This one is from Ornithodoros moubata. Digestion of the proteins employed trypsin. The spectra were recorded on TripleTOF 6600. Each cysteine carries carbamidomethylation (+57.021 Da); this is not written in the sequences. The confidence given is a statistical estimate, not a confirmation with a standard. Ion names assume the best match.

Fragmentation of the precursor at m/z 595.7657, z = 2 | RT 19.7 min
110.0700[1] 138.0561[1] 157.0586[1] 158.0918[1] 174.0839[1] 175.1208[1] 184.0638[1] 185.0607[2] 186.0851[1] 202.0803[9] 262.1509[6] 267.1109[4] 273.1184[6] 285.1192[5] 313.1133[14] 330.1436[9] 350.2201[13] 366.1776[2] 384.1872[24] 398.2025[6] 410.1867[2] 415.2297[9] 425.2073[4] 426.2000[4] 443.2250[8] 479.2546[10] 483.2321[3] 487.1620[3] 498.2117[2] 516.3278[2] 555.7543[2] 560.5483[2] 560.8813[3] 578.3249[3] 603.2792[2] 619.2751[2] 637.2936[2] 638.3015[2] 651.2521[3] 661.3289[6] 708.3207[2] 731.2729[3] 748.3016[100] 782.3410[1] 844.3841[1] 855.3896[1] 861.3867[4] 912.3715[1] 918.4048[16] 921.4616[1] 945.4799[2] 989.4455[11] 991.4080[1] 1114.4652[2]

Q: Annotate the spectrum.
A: 175.12 [y1] | 262.15 [y2] | 651.25 [y5] | 748.30 [y6] | 861.39 [y7] | 918.40 [y8] | 989.45 [y9] | 202.08 [b2] | 273.12 [b3] | 330.14 [b4] | 443.23 [b5] | 158.09 [y1-NH3] | 731.27 [y6-NH3] | 313.11 [b4-NH3] | 425.21 [b5-H2O] | 426.20 [b5-NH3] | 637.29 [b7-NH3] | 174.08 [a2] | 415.23 [a5] | 186.09 [NA internal] | 487.16 [PNCD internal]

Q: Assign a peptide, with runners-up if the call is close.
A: SNAGLPNCDSR (99%)

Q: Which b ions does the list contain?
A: b2, b3, b4 and b5.

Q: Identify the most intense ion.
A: Ion y6 is the peak at m/z 748.3016: the last 6 residues (PNCDSR), charge 1+.